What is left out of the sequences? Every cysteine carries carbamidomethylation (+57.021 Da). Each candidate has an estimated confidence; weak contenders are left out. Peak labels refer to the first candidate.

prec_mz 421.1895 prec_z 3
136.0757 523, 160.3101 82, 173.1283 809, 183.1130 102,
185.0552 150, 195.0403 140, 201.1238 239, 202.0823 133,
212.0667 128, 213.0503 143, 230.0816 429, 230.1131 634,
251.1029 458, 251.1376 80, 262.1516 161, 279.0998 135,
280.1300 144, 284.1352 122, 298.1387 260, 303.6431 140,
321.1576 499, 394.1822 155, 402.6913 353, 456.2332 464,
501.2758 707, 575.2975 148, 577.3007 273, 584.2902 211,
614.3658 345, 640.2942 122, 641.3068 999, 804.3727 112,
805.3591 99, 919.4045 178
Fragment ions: 136.0757 [Y immonium], 202.0823 [a2], 212.0667 [b2-H2O], 213.0503 [b2-NH3], 230.0816 [b2], 251.1029 [internal-DY-CO], 262.1516 [y2], 279.0998 [internal-DY], 284.1352 [y5-NH3 2+], 321.1576 [y6 2+], 394.1822 [y7-NH3 2+], 402.6913 [y7 2+], 456.2332 [y4], 584.2902 [y5], 641.3068 [y6], 804.3727 [y7], 919.4045 [y8]
Top hit: DNIDYGQGHSR
Conf.: 99%
Modified residues: none
Molecular formula: C51H76N18O20
Precursor mass error: -1.3 ppm
Intensity explained: 54%
Bonds covered: 7 of 10
Protein: Microsomal triglyceride transfer protein large subunit (BV898_10389, A0A1W0WJY7)
Residues: 172-182
Protein's organism: Hypsibius exemplaris
Observed mass: 1260.547 Da
Stretches of unproven order: D1-N2, G8-H9, S10-R11

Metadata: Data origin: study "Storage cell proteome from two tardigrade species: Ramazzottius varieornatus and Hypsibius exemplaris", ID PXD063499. Organisms in this study: Ramazzottius varieornatus and Hypsibius exemplaris. The sample: material: storage cells; treatment: starved 48 h. Proteolysis was carried out with trypsin. Instrument: Orbitrap Exploris 480, HCD.